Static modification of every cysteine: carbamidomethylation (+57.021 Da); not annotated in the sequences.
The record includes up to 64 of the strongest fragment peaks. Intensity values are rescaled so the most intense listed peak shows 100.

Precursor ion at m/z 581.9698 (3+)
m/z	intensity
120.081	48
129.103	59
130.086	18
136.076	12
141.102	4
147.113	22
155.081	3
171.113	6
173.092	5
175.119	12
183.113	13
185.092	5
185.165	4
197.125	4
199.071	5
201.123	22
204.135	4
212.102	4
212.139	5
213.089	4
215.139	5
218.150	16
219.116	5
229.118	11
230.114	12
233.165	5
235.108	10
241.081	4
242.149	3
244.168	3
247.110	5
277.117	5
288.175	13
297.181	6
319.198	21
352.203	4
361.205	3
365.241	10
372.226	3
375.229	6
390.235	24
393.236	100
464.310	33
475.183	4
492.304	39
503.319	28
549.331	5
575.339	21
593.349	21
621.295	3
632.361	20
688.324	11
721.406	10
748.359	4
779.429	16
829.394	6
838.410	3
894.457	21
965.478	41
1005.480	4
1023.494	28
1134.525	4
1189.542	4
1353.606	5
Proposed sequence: RVHVTQEDFELATAK 99%
Modifications: none
Formula: C76H122N22O25
Precursor mass error: -4.3 ppm
Matched intensity: 80%
Bonds covered: 12 of 14
From protein: 26S proteasome regulatory subunit 8 homolog (BJF96_g541, A0A2J8D8Q1)
Location: 358-372
Protein's organism: Verticillium dahliae
Precursor neutral mass: 1742.888 Da
Order not fixed by the main ion series: R1-H3
Assignments:
| m/z | ion |
|---|---|
| 120.081 | b2-NH3^2+ |
| 129.103 | y1-H2O |
| 130.086 | y1-NH3 |
| 147.113 | y1 |
| 155.081 | AT-H2O internal |
| 173.092 | AT internal |
| 201.123 | y2-NH3 |
| 212.102 | TQ-H2O internal |
| 218.150 | y2 |
| 230.114 | TQ internal |
| 277.117 | FE internal |
| 288.175 | b5-H2O^2+ |
| 297.181 | b5^2+ |
| 319.198 | y3 |
| 352.203 | b6-H2O^2+ |
| 361.205 | b6^2+ |
| 365.241 | a3 |
| 372.226 | y4-H2O |
| 375.229 | b3-H2O |
| 390.235 | y4 |
| 393.236 | b3 |
| 464.310 | a4 |
| 492.304 | b4 |
| 503.319 | y5 |
| 575.339 | b5-H2O |
| 593.349 | b5 |
| 621.295 | b10^2+ |
| 632.361 | y6 |
| 721.406 | b6 |
| 779.429 | y7 |
| 894.457 | y8 |
| 965.478 | b8 |
| 1005.480 | y9-H2O |
| 1023.494 | y9 |
| 1134.525 | y10-NH3 |

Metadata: The sample comes from Verticillium dahliae JR2. Sample details: strain: JR2; material: mycelium; medium: potato dextrose medium; time: 72 h growth; extract: GFP-Trap affinity pull-down. Protease for the digest: trypsin. Spectra from Q Exactive HF. Peaks come from MaxQuant's processed lists, in which most multiply charged fragments are given as 1+.